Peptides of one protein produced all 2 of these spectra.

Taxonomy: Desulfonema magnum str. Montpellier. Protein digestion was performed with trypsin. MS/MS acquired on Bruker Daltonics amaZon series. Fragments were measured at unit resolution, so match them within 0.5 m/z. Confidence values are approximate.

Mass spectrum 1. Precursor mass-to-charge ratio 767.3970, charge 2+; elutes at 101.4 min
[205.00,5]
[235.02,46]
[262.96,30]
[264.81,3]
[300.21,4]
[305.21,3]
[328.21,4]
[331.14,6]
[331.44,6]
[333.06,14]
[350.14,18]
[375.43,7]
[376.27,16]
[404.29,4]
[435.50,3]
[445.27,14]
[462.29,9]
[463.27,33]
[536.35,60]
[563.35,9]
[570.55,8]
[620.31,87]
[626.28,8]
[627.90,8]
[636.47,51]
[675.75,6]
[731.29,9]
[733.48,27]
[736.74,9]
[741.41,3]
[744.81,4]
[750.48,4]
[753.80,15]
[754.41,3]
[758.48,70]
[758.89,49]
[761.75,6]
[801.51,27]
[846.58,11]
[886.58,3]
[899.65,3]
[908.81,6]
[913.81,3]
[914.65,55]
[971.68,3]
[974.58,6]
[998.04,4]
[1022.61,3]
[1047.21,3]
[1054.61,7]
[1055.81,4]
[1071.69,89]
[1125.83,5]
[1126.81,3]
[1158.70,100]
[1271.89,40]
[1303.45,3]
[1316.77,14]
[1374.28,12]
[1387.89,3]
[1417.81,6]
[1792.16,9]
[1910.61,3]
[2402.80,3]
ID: YVISPQIIGTEDAK
Confidence: near certain
Labelled peaks:
  462.29 y4
  563.35 y5
  620.31 y6
  733.48 y7
  846.58 y8
  974.58 y9
  1071.69 y10
  536.35 y10^2+
  1158.70 y11
  1271.89 y12
  636.47 y12^2+
  376.27 b3
  463.27 b4
  801.51 b7
  914.65 b8
  971.68 b9
  1316.77 b12
  1387.89 b13
  435.50 a4
  886.58 a8
  445.27 y4-NH3 or b4-H2O
  758.48 precursor-H2O^2+

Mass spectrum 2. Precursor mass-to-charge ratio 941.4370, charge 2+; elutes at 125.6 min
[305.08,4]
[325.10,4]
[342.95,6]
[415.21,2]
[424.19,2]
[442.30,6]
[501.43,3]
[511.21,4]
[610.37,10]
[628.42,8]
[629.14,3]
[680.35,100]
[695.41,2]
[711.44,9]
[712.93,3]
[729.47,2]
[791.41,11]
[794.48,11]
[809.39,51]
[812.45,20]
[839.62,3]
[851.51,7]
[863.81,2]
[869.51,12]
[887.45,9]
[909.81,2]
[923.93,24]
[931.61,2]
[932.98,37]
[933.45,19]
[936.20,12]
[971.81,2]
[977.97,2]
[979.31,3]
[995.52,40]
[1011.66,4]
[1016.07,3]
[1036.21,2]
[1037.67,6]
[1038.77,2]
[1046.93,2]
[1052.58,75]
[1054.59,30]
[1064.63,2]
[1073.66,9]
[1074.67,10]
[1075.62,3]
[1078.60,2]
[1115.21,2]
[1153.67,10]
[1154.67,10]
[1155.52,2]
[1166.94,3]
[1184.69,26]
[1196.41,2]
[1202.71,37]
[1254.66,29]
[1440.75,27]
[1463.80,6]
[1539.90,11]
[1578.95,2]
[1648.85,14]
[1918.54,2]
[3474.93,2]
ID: VGSVVWTTGWEPYDASK
Confidence: near certain
Labelled peaks:
  680.35 y6
  809.39 y7
  995.52 y8
  1052.58 y9
  1153.67 y10
  1254.66 y11
  1440.75 y12
  1539.90 y13
  863.81 y15^2+
  442.30 b5
  628.42 b6
  729.47 b7
  887.45 b9
  1073.66 b10
  1202.71 b11
  1648.85 b15
  791.41 y7-H2O
  610.37 b6-H2O
  711.44 b7-H2O
  812.45 b8-H2O
  869.51 b9-H2O
  1184.69 b11-H2O

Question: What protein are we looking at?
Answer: Quinone interacting membrane bound oxidoreductase, subunit A (qmoA, A0A975BUM0).

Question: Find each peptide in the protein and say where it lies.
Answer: YVISPQIIGTEDAK (147-160), VGSVVWTTGWEPYDASK (184-200).

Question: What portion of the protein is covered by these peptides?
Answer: 31 of the 418 residues, or 7%.